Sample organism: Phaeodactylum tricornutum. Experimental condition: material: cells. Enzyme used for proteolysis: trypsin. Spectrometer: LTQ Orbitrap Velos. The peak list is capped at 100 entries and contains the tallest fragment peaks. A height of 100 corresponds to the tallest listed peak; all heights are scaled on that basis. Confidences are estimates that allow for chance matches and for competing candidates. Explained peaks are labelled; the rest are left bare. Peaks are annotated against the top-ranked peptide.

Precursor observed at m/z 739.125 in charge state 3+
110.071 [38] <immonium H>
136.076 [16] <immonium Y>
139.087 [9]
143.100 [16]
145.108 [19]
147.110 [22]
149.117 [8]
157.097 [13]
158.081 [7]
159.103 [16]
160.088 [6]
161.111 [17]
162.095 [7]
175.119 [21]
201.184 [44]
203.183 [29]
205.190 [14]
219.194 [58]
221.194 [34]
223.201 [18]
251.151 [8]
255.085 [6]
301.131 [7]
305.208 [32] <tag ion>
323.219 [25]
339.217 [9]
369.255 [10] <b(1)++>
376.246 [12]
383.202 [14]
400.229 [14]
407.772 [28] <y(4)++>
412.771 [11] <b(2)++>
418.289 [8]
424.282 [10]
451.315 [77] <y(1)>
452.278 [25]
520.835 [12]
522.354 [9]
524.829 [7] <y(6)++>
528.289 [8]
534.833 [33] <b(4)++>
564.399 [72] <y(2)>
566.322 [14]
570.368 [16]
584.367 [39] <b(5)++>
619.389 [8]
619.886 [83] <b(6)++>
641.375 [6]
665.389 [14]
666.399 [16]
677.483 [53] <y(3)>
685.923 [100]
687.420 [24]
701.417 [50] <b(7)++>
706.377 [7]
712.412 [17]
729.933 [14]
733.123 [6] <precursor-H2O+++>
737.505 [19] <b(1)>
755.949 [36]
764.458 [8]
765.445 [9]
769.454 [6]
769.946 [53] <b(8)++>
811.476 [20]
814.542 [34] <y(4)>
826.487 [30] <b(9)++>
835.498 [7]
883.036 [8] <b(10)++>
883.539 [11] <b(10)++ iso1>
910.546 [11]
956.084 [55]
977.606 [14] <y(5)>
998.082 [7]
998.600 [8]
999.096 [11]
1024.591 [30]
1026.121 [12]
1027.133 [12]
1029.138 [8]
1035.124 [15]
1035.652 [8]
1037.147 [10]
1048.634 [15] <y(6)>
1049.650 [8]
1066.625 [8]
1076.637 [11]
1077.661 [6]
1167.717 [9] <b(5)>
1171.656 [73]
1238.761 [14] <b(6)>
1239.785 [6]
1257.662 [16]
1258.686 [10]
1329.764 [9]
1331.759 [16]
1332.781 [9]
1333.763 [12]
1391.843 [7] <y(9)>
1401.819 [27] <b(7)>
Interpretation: [+304.2054]-K[+304.2054]SPFVAYHLLK[+304.2054], high
Modifications: an iTRAQ 8-plex tag on the N-terminus, an iTRAQ 8-plex tag on K1 and an iTRAQ 8-plex tag on K11
Formula: C85[13C]21H171N24[15N]3O23
Calculated monoisotopic mass: 2214.3657 Da
Cleavages seen: 9 of 10
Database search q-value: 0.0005
From protein: Small ribosomal subunit protein uS19c (rps19, A0T0I2)
Protein positions: 7-17
Species: Phaeodactylum tricornutum
Precursor neutral mass: 2214.353 Da
Order not shown by the fragments: P3-F4